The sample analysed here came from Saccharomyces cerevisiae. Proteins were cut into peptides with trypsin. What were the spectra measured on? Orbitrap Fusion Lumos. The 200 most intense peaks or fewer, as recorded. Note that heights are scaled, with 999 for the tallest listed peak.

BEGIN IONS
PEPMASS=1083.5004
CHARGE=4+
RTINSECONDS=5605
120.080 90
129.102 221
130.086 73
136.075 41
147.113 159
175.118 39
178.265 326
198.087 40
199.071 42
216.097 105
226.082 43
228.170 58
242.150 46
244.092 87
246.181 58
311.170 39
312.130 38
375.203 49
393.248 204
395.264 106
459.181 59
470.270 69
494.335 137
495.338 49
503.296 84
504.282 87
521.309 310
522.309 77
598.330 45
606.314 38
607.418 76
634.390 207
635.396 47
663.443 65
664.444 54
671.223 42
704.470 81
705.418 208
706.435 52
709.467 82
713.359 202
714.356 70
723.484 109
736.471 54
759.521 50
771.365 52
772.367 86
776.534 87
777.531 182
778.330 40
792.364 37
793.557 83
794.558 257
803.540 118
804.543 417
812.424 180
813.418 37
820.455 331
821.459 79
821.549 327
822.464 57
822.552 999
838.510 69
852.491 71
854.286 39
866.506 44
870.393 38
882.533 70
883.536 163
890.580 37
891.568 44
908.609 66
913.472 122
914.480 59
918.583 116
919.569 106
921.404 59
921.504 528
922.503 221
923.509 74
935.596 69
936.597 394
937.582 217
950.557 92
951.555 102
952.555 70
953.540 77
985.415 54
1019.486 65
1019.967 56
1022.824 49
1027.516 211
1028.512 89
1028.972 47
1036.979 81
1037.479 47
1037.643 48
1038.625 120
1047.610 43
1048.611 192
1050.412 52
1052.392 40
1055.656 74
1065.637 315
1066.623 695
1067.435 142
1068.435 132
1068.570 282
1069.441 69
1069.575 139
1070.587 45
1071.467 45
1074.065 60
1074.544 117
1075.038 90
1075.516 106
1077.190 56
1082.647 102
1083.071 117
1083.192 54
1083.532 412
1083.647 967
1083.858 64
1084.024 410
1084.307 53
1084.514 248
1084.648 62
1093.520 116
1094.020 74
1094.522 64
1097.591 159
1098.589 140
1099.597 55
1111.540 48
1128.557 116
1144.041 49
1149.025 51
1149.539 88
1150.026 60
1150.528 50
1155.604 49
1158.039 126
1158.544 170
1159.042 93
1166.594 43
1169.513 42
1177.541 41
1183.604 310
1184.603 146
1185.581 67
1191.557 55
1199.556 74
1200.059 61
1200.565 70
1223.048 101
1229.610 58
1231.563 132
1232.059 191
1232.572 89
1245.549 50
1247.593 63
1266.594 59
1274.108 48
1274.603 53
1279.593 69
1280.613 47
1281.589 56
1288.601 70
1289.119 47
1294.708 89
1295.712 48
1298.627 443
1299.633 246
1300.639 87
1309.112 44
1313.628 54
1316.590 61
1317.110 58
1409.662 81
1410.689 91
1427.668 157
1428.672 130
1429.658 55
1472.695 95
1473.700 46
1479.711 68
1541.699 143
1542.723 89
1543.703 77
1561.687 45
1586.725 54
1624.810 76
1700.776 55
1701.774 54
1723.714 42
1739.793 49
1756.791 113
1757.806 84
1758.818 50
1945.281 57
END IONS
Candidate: VKNQGADVTNTTQDNGGDKELEM[Oxidation]IGGTNEDDFTDAIQFVK, probability 0.99
Mods: oxidation on M23
Molecular formula: C180H284N50O72S
Theoretical neutral mass: 4329.9819 Da
Fragment annotation:
120.080,imm(F)
129.102,y1-H2O
130.086,y1-NH3
147.113,y1
198.087,int. GGT-H2O
216.097,int. GGT
228.170,b2
244.092,int. GAD
246.181,y2
375.203,int. QFV
393.248,y3
459.181,int. TQDN
470.270,b4
503.296,y4-H2O
504.282,y4-NH3
521.309,y4
522.309,y4 13C
598.330,b6
634.390,y5
635.396,y5 13C
705.418,y6
713.359,b7
714.356,b7 13C
771.365,y13++
772.367,b22+++
812.424,b8
820.455,y7
821.459,y7 13C
822.464,y7 13C2
870.393,y16-NH3++
913.472,b9
914.480,b9 13C
921.504,y8
922.503,y8 13C
923.509,y8 13C2
1027.516,b10
1028.512,b10 13C
1036.979,b20++
1037.479,b20++ 13C
1068.570,y9
1069.575,y9 13C
1070.587,y9 13C2
1093.520,b21++
1094.020,b21++ 13C
1094.522,b21++ 13C2
1111.540,b11-NH3
1128.557,b11
1149.025,b22-H2O++
1149.539,b22-NH3++
1158.039,b22++
1158.544,b22++ 13C
1159.042,b22++ 13C2
1183.604,y10
1184.603,y10 13C
1223.048,b23-NH3++
1229.610,b12
1231.563,b23++
1232.059,b23++ 13C
1279.593,b24-NH3++
1280.613,y11-H2O
1281.589,y11-NH3
1298.627,y11
1299.633,y11 13C
1300.639,y11 13C2
1409.662,y12-H2O
1427.668,y12
1428.672,y12 13C
1472.695,b14
1473.700,b14 13C
1541.699,y13
1586.725,b15
1700.776,b17
1701.774,b17 13C
1739.793,y16-NH3
1756.791,y16
1757.806,y16 13C
1758.818,y16 13C2